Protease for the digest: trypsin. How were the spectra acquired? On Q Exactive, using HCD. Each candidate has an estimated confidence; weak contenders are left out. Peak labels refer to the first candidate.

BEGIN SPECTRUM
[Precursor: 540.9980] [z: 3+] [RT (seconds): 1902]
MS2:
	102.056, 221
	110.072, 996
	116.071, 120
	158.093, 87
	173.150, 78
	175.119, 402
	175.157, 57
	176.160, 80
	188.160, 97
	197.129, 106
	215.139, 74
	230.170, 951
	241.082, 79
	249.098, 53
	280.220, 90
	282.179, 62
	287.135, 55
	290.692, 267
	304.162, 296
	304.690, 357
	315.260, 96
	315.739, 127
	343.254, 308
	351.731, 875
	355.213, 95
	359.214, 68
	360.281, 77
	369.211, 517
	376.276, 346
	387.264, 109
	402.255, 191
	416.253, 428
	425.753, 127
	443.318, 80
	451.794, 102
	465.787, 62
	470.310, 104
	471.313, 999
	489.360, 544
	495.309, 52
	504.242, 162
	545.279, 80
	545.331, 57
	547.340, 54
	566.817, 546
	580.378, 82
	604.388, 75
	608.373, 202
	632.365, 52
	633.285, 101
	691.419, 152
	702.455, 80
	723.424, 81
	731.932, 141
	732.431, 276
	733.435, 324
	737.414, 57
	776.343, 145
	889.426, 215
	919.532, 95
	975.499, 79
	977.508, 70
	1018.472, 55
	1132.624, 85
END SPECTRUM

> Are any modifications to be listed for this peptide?
Yep: a TMT 6/10/11-plex tag on the N-terminus, a TMT 6/10/11-plex tag on K1 and a TMT 6/10/11-plex tag on K8.

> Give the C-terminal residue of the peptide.
Lysine (K).

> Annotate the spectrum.
y1 +K(+229.16) (376.276); y2 +L (489.360); y3 +D (604.388); y4 +S (691.419); y6 +EV (919.532); b2 +(+229.16)-K(+229.16)D (702.455); b2^2+ (351.731); b3^2+ +E (416.253); b4^2+ +V (465.787); b6 +SD (1132.624); b6^2+ (566.817); imm E (102.056); whole tag (230.170)

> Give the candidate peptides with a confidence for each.
(+229.16)-K(+229.16)DEVSDLK(+229.16), firm, 99%